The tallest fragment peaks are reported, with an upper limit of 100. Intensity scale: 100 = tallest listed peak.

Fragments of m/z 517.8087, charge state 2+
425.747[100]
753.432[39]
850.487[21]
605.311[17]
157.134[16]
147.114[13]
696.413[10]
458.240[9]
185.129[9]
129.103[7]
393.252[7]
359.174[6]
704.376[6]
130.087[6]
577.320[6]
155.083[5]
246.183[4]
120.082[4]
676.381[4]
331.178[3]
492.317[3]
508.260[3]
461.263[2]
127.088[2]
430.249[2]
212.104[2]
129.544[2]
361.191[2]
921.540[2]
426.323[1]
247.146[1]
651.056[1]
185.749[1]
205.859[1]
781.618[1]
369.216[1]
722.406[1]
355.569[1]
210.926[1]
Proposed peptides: {"LAPGGFVFVK": 0.99}
Modified residues: none | Matched intensity: 88% | Protein match: Class I SAM-dependent methyltransferase (C3Y92_20465, A0A4P6HQQ6) | Location: 191-200
Peak identities: imm. F (120.082) | int(PG-CO) (127.088) | y1-H2O (129.103) | y1-NH3 (130.087) | y1 (147.114) | int(PG) (155.083) | a2 (157.134) | b2 (185.129) | int(PGG) (212.104) | y2 (246.183) | int(FV) (247.146) | int(PGGF) (359.174) | int(GGFV) (361.191) | y3 (393.252) | y8(2+) (425.747) | int(PGGFV) (458.240) | y9(2+) (461.263) | y4 (492.317) | int(PGGFVF) (605.311) | y6 (696.413) | y7 (753.432) | y8 (850.487)

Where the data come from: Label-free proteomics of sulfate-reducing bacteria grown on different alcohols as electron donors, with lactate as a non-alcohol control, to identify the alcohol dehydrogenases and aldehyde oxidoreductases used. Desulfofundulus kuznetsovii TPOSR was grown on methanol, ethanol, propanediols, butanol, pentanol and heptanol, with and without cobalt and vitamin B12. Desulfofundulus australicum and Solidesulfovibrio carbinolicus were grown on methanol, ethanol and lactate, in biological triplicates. Recorded for this sample: material: cells; genotype: wild type; treatment: electron donor: methanol; dose: 20 mM; medium: sulfate basal medium with cobalt and vitamin B12; time: mid-exponential phase. Proteolysis: trypsin. How were the spectra acquired? On Orbitrap Exploris 480, using HCD.